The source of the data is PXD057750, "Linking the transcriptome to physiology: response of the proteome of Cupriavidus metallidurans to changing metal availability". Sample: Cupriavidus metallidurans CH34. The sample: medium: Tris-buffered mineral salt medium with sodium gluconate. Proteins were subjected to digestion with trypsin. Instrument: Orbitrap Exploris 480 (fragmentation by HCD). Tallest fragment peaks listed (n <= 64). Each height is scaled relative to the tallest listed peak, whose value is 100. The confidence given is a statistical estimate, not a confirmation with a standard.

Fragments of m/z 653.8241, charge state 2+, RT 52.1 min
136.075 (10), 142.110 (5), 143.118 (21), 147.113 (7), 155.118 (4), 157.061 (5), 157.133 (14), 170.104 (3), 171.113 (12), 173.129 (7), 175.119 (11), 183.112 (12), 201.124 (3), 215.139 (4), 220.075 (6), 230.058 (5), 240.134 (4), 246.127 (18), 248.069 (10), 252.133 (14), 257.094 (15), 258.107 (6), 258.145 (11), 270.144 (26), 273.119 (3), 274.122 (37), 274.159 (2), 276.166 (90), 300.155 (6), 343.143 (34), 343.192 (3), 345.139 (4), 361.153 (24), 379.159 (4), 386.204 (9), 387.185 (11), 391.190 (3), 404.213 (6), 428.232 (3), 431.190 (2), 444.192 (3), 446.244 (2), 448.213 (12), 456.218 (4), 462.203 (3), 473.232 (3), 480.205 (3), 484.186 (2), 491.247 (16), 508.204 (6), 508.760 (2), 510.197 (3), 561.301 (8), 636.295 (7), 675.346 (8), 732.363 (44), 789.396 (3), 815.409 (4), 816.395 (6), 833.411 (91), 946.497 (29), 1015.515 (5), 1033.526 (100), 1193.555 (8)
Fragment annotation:
* 175.119 = y1 +R
* 276.166 = y2 +T
* 391.190 = y3 +D
* 448.213 = y4 +G
* 561.301 = y5 +L
* 675.346 = y6 +N
* 732.363 = y7 +G
* 833.411 = y8 +T
* 946.497 = y9 +I
* 1033.526 = y10 +S
* 1193.555 = y11 +C[+57.0215]
* 274.122 = b2 +LC[+57.0215]
* 361.153 = b3 +S
* 431.190 = y4-NH3
* 815.409 = y8-H2O
* 816.395 = y8-NH3
* 1015.515 = y10-H2O
* 508.760 = y10-NH3 2+
* 343.143 = b3-H2O
* 246.127 = a2
* 143.118 = internal-LG-CO
* 171.113 = internal-LG
* 173.129 = internal-SI-CO
* 183.112 = internal-SI-H2O
* 201.124 = internal-SI
* 215.139 = internal-IT
* 220.075 = internal-C[+57.0215]S-CO
* 230.058 = internal-C[+57.0215]S-H2O
* 248.069 = internal-C[+57.0215]S
* 273.119 = internal-TGN
* 386.204 = internal-ITGN
* 387.185 = internal-LGDT
* 462.203 = internal-C[+57.0215]SIT
Peptide call: LC[+57.0215]SITGNLGDTR 0.99
PTMs: carbamidomethylation on C2
Theoretical neutral mass: 1305.6347 Da
Share of listed intensity explained: 76%
Backbone bonds with an ion: 11 of 11
Protein's organism: Cupriavidus metallidurans